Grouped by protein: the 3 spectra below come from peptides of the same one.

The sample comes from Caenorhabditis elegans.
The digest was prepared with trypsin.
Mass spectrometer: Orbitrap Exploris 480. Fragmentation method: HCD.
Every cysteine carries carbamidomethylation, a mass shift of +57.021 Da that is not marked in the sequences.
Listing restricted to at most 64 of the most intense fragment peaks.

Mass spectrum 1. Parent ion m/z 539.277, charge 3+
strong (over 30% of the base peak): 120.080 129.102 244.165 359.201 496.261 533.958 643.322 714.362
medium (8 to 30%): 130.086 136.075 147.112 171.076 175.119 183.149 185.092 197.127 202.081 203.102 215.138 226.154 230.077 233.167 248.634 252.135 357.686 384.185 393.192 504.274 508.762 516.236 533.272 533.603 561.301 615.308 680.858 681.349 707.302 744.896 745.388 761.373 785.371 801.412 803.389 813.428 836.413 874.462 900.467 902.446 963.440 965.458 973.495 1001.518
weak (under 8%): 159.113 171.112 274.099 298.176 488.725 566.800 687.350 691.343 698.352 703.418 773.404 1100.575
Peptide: KNDSAVTSVAFHPSR, probability 0.99
Peak identities:
imm. F 120.08
b3-17^2 171.08
int. AV 171.11
y1 175.12
int. PS 185.09
int. ND-28 202.08
int. ND 230.08
y4^2 248.63
y6^2 357.69
y3 359.20
b8-18^2 393.19
y4 496.26
b5 516.24
p-18^3 533.27
p-17^3 533.60
b6 615.31
y5 643.32
y13^2 687.35
b7-18 698.35
y6 714.36
b8-18 785.37
b8 803.39
y7 813.43
a9 874.46
y8 900.47
b9 902.45
b10 973.50
y9 1001.52
y10 1100.58

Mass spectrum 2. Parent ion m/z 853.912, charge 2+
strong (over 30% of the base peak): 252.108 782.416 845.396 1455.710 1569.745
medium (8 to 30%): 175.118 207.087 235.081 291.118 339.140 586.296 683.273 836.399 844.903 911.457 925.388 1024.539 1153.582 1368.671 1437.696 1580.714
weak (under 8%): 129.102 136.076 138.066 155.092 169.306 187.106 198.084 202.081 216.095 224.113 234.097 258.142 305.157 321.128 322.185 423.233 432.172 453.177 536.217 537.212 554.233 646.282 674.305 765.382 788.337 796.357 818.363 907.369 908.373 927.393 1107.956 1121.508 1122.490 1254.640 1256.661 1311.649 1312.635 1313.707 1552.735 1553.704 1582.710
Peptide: HNSGGTELEPVYTFR, probability 0.99
Peak identities:
imm. Y 136.08
y1 175.12
int. NS 202.08
int. GGT 216.10
a2 224.11
b2-18 234.10
b2-17 235.08
b2 252.11
y2-17 305.16
b3-18 321.13
y2 322.19
b3 339.14
y3 423.23
b5 453.18
b6-18 536.22
b6 554.23
y4 586.30
b7 683.27
y6-17 765.38
y6 782.42
b8 796.36
p-18^2 844.90
p-17^2 845.40
b9-17 908.37
y7 911.46
b9 925.39
y8 1024.54
b11 1121.51
y9 1153.58
y10 1254.64
y11 1311.65
y12 1368.67
y13-18 1437.70
y13 1455.71
y14-17 1552.74
y14 1569.75

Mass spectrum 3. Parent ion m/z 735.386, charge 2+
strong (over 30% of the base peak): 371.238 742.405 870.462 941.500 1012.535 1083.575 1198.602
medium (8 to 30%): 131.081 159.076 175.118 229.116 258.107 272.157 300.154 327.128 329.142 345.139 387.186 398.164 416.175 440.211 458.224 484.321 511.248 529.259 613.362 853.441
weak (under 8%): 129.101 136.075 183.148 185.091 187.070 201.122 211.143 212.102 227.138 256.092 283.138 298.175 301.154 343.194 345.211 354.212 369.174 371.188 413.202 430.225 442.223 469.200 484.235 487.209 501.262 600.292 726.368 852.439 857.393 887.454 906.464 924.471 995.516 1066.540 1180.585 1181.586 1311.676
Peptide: SAIDAAAQEELPVR, probability 0.99
Peak identities:
a2 131.08
b2 159.08
y1 175.12
int. LP-28 183.15
int. DA 187.07
int. ID-28 201.12
int. LP 211.14
int. ID 229.12
int. QE 258.11
b3 272.16
int. AID 300.15
int. AQE 329.14
y3-17 354.21
b4-18 369.17
int. AIDA 371.19
y3 371.24
b4 387.19
a5 430.23
b5-18 440.21
b5 458.22
y4 484.32
a6 501.26
b6-18 511.25
b6 529.26
b7 600.29
y5 613.36
p-18^2 726.37
y6 742.41
y7-17 853.44
b9 857.39
y7 870.46
y8-17 924.47
y8 941.50
y9-17 995.52
y9 1012.54
y10-17 1066.54
y10 1083.58
y11-18 1180.59
y11-18 13C 1181.59
y11 1198.60
y12 1311.68

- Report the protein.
  Striatin N-terminal domain-containing protein (cash-1, A0A486WY88).

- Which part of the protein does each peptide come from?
  SAIDAAAQEELPVR (290-303), HNSGGTELEPVYTFR (399-413), KNDSAVTSVAFHPSR (647-661).

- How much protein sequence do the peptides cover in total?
  6% of the sequence (44 out of 681 residues).